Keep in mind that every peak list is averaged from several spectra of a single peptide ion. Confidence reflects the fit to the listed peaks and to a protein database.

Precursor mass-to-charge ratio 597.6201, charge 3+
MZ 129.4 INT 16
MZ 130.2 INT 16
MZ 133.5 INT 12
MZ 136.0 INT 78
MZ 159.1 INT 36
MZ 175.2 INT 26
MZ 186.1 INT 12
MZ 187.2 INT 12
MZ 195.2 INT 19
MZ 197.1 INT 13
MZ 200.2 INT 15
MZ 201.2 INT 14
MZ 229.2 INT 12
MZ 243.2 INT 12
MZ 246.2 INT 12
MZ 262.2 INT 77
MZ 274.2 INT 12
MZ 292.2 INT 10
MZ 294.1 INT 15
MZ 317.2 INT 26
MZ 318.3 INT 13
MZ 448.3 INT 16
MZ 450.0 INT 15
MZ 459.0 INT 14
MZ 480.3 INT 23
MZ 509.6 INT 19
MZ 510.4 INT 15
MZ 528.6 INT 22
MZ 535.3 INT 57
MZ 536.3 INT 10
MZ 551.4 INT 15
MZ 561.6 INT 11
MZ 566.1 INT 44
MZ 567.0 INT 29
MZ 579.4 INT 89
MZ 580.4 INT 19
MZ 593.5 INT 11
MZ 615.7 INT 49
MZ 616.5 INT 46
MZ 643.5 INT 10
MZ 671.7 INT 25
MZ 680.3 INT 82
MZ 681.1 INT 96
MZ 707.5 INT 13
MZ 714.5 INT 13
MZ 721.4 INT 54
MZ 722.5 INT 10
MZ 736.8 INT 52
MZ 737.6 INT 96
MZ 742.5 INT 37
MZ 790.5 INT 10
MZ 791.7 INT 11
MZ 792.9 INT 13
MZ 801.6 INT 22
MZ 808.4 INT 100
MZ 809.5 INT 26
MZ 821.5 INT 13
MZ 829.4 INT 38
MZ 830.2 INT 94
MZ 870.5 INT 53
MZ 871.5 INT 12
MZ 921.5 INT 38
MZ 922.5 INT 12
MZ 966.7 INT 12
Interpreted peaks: 175.2: y1, 262.2: y2, 448.3: y4, 535.3: y5, 721.4: y6, 808.4: y7, 921.5: y8, 195.2: b2, 294.1: b3, 480.3: b5, 579.4: b6, 742.5: b7, 870.5: b8, 136.0: imm(Y), 159.1: imm(W), 536.3: y5 13C, 580.4: b6 13C, 722.5: y6 13C, 809.5: y7 13C, 871.5: b8 13C, 922.5: y8 13C
Candidates:
#1 GHVADVYQISWSADSR | almost certain, 99%
Elemental formula: C78H115N23O26
Monoisotopic mass: 1789.8384 Da
Stretches of unproven order: G1-H2, A4-D5, A13-D14

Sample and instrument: In terms of species, the sample is from Zea mays. The technique used to fragment the peptides was HCD. Fragment masses are of low resolution, good to about 0.5 m/z.